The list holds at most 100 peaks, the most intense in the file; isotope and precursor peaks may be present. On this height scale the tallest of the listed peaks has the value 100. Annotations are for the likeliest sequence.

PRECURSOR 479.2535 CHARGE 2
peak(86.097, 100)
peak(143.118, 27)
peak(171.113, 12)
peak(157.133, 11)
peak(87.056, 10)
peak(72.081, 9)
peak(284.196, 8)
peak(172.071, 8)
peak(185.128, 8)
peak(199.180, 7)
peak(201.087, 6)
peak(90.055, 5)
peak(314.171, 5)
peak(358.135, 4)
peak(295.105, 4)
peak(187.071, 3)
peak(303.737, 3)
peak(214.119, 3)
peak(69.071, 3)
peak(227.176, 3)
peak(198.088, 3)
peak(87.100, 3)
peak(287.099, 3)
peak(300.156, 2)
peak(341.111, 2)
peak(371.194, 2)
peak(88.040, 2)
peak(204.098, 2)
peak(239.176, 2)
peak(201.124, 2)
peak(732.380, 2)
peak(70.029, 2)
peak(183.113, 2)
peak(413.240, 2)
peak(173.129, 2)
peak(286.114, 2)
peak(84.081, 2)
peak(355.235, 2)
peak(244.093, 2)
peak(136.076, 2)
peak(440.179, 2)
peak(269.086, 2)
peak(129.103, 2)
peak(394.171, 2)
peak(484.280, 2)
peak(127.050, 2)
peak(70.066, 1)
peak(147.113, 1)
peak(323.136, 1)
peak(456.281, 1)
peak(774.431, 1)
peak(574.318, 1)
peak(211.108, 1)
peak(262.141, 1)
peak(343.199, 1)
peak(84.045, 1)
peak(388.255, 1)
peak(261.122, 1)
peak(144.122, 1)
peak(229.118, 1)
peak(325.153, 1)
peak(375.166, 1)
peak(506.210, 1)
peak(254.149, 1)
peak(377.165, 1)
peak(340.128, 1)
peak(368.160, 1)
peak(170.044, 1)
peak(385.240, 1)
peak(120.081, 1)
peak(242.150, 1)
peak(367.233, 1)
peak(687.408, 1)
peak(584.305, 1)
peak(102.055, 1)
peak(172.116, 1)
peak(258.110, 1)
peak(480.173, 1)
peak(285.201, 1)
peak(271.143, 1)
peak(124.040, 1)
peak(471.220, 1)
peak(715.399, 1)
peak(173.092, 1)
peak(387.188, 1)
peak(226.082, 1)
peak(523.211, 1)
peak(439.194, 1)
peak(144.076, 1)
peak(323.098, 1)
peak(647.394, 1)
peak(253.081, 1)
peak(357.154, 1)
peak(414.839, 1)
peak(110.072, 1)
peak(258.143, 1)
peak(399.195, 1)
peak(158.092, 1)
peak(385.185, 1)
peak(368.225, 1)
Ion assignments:
90.055,y1
204.098,y2
261.122,y3
375.166,y4
171.113,b2
284.196,b3
355.235,b4
484.280,b5
187.071,y2-NH3
244.093,y3-NH3
357.154,y4-H2O
358.135,y4-NH3
143.118,a2
144.076,int(NG-CO)
172.071,int(NG)
173.092,int(AE-CO)
199.180,int(LI-CO)
201.087,int(AE)
201.124,int(EV-CO)
211.108,int(EV-H2O)
214.119,int(VN)
227.176,int(LI)
229.118,int(EV)
271.143,int(VNG)
286.114,int(NGN)
300.156,int(AEV)
314.171,int(IAE)
385.185,int(VNGN)
413.240,int(IAEV)
72.081,V immonium
84.045,E-H2O immonium
86.097,L/I immonium
87.056,N immonium
102.055,E immonium
87.100,L/I immonium 13C
144.122,a2 13C
172.116,b2 13C
285.201,b3 13C
First choice: GLIAEVNGNA, 99%
Modifications: none
Calculated mass: 956.4927 Da
Precursor mass error: -0.3 ppm
Share of listed intensity explained: 70%
Probably co-isolated: ALSLADLQK, 2+, precursor 479.78. Ions: y1 147.113, b2 185.128, y3 388.255, b5 456.281, y5 574.318, y6 687.408

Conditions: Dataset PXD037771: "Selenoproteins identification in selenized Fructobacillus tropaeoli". Species: Fructobacillus tropaeoli. Sample conditions: strain: CRL 2034; material: cell-free extract; medium: MRSf; time: 24 h growth; extract: size-exclusion chromatography selenium peak fraction, trypsin digest. Proteolysis was carried out with trypsin. Precursors were fragmented using HCD; instrument: Q Exactive HF.